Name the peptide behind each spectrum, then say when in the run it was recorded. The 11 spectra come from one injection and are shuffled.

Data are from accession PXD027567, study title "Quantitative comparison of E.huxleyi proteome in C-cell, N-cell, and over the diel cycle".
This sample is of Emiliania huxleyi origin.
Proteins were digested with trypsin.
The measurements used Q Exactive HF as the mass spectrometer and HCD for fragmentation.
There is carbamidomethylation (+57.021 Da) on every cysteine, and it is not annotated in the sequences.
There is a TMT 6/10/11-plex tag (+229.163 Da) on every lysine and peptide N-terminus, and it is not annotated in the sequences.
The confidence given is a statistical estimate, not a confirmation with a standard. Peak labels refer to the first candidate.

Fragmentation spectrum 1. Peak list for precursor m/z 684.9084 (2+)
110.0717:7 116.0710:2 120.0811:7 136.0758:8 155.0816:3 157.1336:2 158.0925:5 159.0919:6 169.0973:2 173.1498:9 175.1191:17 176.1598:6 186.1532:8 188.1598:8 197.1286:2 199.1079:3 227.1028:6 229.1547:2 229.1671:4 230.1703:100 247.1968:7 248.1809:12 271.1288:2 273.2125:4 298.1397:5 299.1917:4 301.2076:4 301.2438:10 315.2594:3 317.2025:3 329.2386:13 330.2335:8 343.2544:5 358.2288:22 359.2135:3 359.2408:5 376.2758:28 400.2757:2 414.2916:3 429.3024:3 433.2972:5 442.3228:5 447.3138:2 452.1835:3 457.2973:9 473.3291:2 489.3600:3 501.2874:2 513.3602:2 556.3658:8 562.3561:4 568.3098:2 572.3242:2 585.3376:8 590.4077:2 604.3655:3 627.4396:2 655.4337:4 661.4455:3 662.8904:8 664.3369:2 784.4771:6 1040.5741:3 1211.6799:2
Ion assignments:
- 175.1191: y1
- 359.2408: y3
- 585.3376: y5
- 1040.5741: y9
- 329.2386: b1
- 442.3228: b2
- 556.3658: b3
- 655.4337: b4
- 784.4771: b5
- 158.0925: y1-NH3
- 568.3098: y5-NH3
- 301.2438: a1
- 627.4396: a4
- 230.1703: cleaved tag
Peptide call: VLNVEPEALR
Est. probability: 99%
RT: 138.5 min

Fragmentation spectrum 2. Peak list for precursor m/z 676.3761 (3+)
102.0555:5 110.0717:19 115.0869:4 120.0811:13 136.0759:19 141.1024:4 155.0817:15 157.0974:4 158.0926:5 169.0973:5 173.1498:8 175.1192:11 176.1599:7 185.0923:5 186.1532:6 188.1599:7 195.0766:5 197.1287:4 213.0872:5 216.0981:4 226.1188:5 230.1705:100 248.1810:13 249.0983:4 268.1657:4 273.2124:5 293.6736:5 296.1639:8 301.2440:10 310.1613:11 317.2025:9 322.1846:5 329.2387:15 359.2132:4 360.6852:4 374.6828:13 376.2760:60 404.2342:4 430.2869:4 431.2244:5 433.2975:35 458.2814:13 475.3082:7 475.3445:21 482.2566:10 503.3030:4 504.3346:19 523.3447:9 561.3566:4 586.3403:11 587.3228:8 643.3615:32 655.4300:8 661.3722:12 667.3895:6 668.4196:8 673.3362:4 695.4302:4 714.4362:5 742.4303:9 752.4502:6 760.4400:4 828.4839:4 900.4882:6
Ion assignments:
- 376.2760: y1
- 475.3445: y2
- 695.4302: y4
- 752.4502: y5
- 317.2025: b1
- 404.2342: b2
- 503.3030: b3
- 661.3722: b5
- 760.4400: b6
- 586.3403: b4-H2O
- 643.3615: b5-H2O
- 742.4303: b6-H2O
- 475.3082: a3
- 102.0555: immonium E
- 136.0759: immonium Y
- 230.1705: cleaved tag
Peptide call: SSVTGVETDGLGGYVK
Est. probability: 99%
RT: 145.9 min

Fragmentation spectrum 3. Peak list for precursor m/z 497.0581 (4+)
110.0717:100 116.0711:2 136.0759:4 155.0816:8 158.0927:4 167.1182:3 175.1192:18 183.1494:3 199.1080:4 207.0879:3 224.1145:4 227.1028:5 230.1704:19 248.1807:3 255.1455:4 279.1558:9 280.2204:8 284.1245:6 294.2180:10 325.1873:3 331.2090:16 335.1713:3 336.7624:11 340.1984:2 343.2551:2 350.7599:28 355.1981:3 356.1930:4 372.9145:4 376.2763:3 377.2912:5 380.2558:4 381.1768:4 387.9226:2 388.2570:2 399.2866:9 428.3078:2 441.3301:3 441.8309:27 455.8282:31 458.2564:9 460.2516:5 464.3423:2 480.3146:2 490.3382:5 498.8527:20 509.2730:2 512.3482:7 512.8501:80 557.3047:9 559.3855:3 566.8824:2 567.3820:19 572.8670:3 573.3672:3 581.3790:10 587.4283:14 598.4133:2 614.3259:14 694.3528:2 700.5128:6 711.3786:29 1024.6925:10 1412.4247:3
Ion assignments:
- 175.1192: y1
- 331.2090: y3
- 460.2516: y4
- 557.3047: y5
- 279.1558: y5^2+
- 614.3259: y6
- 711.3786: y7
- 356.1930: y7^2+
- 587.4283: b1
- 294.2180: b1^2+
- 700.5128: b2
- 350.7599: b2^2+
- 399.2866: b3^2+
- 455.8282: b4^2+
- 1024.6925: b5
- 512.8501: b5^2+
- 581.3790: b6^2+
- 387.9226: b6^3+
- 158.0927: y1-NH3
- 694.3528: y7-NH3
- 572.8670: b6-NH3^2+
- 155.0816: int PG
- 199.1080: int PE-CO
- 227.1028: int PE
- 284.1245: int GPE
- 325.1873: int PIN
- 381.1768: int PGPE
- 110.0717: immonium H
- 230.1704: cleaved tag
- 388.2570: b6^3+ 13C
- 573.3672: b6-NH3^2+ 13C
Peptide call: KLPINHIPGPEGVR
Est. probability: 99%
RT: 106.5 min

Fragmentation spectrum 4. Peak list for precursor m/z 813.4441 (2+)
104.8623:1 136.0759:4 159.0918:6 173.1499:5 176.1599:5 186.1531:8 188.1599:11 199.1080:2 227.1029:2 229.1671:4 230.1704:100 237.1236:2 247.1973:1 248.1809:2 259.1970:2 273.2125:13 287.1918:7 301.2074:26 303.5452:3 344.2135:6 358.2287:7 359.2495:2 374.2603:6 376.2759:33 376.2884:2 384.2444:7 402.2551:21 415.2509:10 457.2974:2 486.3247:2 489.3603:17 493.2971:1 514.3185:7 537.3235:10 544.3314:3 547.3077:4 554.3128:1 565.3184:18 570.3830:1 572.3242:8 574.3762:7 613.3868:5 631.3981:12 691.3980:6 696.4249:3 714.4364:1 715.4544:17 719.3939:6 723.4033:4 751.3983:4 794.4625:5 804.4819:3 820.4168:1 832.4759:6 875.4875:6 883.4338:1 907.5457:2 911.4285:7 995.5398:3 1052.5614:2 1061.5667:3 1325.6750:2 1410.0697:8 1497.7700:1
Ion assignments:
- 376.2759: y1
- 489.3603: y2
- 715.4544: y4
- 358.2287: y4^2+
- 875.4875: y5
- 1061.5667: y6
- 1325.6750: y8
- 301.2074: b1
- 402.2551: b2
- 565.3184: b3
- 751.3983: b4
- 911.4285: b5
- 359.2495: y1-NH3
- 384.2444: b2-H2O
- 547.3077: b3-H2O
- 273.2125: a1
- 374.2603: a2
- 537.3235: a3
- 723.4033: a4
- 883.4338: a5
- 199.1080: int PE-CO
- 227.1029: int PE
- 136.0759: immonium Y
- 159.0918: immonium W
- 230.1704: cleaved tag
Peptide call: ATYWCPELK
Est. probability: 99%
Probably mixed in: GPTSFLYGPTK (2+, m/z 813.47): b4 572.3242, y3 574.3762, y4 631.3981, b5 719.3939, y5 794.4625, b6 832.4759, y6 907.5457, b7 995.5398, b8 1052.5614
RT: 149.0 min

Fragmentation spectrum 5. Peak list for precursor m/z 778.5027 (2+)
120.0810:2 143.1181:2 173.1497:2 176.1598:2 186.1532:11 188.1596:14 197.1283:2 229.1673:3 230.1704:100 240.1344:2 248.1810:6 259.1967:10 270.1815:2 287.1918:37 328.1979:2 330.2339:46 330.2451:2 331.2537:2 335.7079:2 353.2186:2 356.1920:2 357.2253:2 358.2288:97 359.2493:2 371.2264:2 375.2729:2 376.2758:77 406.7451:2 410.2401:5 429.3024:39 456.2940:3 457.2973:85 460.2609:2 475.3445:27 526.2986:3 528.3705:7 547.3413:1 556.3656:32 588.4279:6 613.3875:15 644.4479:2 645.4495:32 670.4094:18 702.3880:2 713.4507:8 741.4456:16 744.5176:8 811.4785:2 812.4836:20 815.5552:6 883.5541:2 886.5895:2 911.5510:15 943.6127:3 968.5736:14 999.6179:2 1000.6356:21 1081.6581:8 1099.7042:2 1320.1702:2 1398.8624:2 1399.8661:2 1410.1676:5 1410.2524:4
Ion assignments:
- 376.2758: y1
- 475.3445: y2
- 588.4279: y3
- 645.4495: y4
- 744.5176: y5
- 815.5552: y6
- 886.5895: y7
- 943.6127: y8
- 1000.6356: y9
- 1099.7042: y10
- 287.1918: b1
- 358.2288: b2
- 457.2973: b3
- 556.3656: b4
- 613.3875: b5
- 670.4094: b6
- 741.4456: b7
- 812.4836: b8
- 911.5510: b9
- 968.5736: b10
- 1081.6581: b11
- 359.2493: y1-NH3
- 259.1967: a1
- 330.2339: a2
- 429.3024: a3
- 528.3705: a4
- 713.4507: a7
- 883.5541: a9
- 270.1815: int AVV
- 230.1704: cleaved tag
Peptide call: GAVVGGAAVGLVK
Est. probability: 99%
RT: 141.0 min

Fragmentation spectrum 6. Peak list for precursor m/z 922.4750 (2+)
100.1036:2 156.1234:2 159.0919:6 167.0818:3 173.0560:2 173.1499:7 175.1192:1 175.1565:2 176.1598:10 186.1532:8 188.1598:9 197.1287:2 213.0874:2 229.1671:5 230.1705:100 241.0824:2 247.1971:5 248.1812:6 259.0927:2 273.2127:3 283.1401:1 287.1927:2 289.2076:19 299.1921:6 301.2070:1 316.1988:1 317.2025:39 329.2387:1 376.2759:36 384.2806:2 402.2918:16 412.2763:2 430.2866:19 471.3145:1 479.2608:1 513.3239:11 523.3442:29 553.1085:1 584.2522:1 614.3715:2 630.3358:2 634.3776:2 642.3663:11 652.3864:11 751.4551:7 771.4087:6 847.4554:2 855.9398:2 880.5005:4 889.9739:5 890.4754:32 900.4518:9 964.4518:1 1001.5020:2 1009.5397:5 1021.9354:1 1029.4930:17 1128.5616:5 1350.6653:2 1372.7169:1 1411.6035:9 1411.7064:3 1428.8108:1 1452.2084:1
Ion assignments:
- 376.2759: y1
- 523.3442: y2
- 652.3864: y3
- 751.4551: y4
- 880.5005: y5
- 1009.5397: y6
- 317.2025: b1
- 430.2866: b2
- 964.4518: b6
- 634.3776: y3-H2O
- 1350.6653: y9-CH4SO
- 412.2763: b2-H2O
- 513.3239: b3-CH4SO
- 642.3663: b4-CH4SO
- 771.4087: b5-CH4SO
- 900.4518: b6-CH4SO
- 1029.4930: b7-CH4SO
- 1128.5616: b8-CH4SO
- 289.2076: a1
- 402.2918: a2
- 890.4754: p-CH4SO^2+
- 230.1705: cleaved tag
Peptide call: SLM[Oxidation]EEEEVEFK
Est. probability: 99%
RT: 133.8 min

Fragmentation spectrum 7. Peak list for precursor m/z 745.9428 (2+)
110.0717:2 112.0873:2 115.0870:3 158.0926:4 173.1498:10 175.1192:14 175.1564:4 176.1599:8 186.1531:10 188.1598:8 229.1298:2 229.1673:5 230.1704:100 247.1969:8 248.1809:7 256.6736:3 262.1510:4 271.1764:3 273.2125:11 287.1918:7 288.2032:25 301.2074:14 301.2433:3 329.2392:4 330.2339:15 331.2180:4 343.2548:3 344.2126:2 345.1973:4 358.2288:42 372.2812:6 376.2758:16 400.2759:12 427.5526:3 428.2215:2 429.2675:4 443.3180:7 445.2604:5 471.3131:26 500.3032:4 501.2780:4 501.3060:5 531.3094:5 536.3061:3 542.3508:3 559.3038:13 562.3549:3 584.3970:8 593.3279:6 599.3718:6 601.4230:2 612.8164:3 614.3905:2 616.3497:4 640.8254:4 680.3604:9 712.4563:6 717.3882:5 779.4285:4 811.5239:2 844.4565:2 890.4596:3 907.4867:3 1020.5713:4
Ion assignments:
- 376.2758: y1
- 536.3061: y2
- 593.3279: y3
- 680.3604: y4
- 779.4285: y5
- 907.4867: y6
- 1020.5713: y7
- 358.2288: b1
- 471.3131: b2
- 584.3970: b3
- 712.4563: b4
- 811.5239: b5
- 890.4596: y6-NH3
- 330.2339: a1
- 443.3180: a2
- 230.1704: cleaved tag
Peptide call: QIIQVSGCK
Est. probability: 99%
RT: 92.5 min

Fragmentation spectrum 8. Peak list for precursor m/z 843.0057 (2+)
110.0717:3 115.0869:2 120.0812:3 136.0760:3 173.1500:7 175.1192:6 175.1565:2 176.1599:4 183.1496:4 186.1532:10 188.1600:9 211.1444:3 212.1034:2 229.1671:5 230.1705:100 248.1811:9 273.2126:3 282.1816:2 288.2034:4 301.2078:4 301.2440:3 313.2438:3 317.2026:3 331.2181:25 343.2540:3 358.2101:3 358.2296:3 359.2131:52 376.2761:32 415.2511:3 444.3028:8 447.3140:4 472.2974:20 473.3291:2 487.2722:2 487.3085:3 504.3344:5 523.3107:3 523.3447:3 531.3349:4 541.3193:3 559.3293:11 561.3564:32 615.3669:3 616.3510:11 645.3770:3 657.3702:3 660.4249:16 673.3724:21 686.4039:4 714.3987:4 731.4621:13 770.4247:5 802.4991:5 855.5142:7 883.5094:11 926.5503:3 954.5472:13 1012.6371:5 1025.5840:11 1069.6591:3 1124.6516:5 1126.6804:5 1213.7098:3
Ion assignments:
- 376.2761: y1
- 504.3344: y2
- 561.3564: y3
- 660.4249: y4
- 731.4621: y5
- 802.4991: y6
- 1012.6371: y8
- 1069.6591: y9
- 1126.6804: y10
- 1213.7098: y11
- 359.2131: b1
- 472.2974: b2
- 559.3293: b3
- 616.3510: b4
- 673.3724: b5
- 770.4247: b6
- 883.5094: b7
- 954.5472: b8
- 1025.5840: b9
- 1124.6516: b10
- 487.3085: y2-NH3
- 541.3193: b3-H2O
- 331.2181: a1
- 444.3028: a2
- 531.3349: a3
- 645.3770: a5
- 855.5142: a7
- 926.5503: a8
- 183.1496: int PL-CO
- 211.1444: int PL
- 212.1034: int GGP
- 282.1816: int PLA
- 230.1705: cleaved tag
Peptide call: ELSGGPLAAVGQK
Est. probability: 99%
RT: 141.9 min

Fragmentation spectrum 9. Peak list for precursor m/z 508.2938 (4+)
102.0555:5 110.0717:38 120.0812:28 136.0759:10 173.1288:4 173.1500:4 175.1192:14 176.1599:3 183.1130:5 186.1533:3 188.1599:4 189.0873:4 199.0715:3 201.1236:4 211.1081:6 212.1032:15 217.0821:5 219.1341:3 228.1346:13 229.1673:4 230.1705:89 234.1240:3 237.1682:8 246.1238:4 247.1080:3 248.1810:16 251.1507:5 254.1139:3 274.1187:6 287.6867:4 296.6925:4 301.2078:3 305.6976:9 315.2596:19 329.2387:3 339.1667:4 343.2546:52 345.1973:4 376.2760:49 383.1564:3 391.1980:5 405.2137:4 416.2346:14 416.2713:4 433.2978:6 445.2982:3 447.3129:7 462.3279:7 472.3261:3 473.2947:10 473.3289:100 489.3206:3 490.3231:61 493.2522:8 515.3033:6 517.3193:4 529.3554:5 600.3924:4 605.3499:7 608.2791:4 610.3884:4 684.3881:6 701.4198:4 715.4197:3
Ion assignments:
- 376.2760: y1
- 473.3289: y2
- 237.1682: y2^2+
- 610.3884: y3
- 305.6976: y3^2+
- 343.2546: b1
- 490.3231: b2
- 701.4198: b4
- 684.3881: b4-NH3
- 315.2596: a1
- 462.3279: a2
- 189.0873: int SE-CO
- 199.0715: int SE-H2O
- 212.1032: int PN
- 217.0821: int SE
- 228.1346: int VQ
- 251.1507: int LH
- 391.1980: int VQY
- 405.2137: int QYL
- 102.0555: immonium E
- 110.0717: immonium H
- 120.0812: immonium F
- 136.0759: immonium Y
- 230.1705: cleaved tag
Peptide call: IFPNSEVQYLHPK
Est. probability: 98%
RT: 157.0 min

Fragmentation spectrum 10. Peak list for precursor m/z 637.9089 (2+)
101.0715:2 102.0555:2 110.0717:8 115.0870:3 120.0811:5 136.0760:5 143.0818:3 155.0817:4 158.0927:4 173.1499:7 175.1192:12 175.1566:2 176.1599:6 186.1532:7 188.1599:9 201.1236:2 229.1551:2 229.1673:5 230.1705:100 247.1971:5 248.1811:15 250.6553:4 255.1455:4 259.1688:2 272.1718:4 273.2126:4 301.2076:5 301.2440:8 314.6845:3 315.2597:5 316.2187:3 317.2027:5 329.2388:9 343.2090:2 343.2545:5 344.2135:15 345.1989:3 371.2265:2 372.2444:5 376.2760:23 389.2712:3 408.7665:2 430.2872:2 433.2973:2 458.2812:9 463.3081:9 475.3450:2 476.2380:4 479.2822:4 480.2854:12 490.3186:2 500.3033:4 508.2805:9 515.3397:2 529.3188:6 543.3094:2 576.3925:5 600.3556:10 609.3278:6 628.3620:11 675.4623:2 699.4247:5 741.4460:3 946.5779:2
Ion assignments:
- 376.2760: y1
- 463.3081: y2
- 576.3925: y3
- 675.4623: y4
- 946.5779: y7
- 329.2388: b1
- 458.2812: b2
- 529.3188: b3
- 600.3556: b4
- 699.4247: b5
- 301.2440: a1
- 430.2872: a2
- 371.2265: int AVLS
- 102.0555: immonium E
- 230.1705: cleaved tag
Peptide call: VEAAVLSK
Est. probability: 99%
RT: 111.1 min

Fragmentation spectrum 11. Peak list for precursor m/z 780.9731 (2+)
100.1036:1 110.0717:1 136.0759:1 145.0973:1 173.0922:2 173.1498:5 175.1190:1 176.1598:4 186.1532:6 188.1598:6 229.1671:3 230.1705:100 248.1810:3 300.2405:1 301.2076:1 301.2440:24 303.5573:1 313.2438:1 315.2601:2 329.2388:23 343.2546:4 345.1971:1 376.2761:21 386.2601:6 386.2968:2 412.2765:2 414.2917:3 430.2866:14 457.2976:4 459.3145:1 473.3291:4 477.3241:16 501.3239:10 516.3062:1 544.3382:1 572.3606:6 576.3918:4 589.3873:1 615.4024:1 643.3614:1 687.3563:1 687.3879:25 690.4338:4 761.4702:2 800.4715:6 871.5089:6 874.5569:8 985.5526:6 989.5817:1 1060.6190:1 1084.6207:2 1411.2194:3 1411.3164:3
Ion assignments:
- 376.2761: y1
- 477.3241: y2
- 576.3918: y3
- 690.4338: y4
- 761.4702: y5
- 874.5569: y6
- 989.5817: y7
- 1060.6190: y8
- 329.2388: b1
- 430.2866: b2
- 501.3239: b3
- 572.3606: b4
- 687.3879: b5
- 800.4715: b6
- 871.5089: b7
- 985.5526: b8
- 1084.6207: b9
- 459.3145: y2-H2O
- 412.2765: b2-H2O
- 301.2440: a1
- 473.3291: a3
- 145.0973: int TA-CO
- 173.0922: int TA
- 230.1705: cleaved tag
Peptide call: VTAADLANVTK
Est. probability: 99%
RT: 135.6 min